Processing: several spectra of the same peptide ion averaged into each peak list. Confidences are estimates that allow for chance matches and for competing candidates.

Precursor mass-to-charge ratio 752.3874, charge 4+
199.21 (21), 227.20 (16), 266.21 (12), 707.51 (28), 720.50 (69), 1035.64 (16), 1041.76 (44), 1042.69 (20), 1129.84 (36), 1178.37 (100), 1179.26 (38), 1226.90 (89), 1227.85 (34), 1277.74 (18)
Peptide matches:
1) IVENVPPVALNDDRVVEIQGEPHDSHK | 0.60
Marked peaks:
1129.84	y20++
1178.37	y21++
1226.90	y22++
266.21	y2-H2O
1035.64	y18-H2O++
720.50	y6 or y19+++

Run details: Species of origin: Zea mays. The method of fragmentation was HCD. MS2 resolution: low (0.5 m/z tolerance).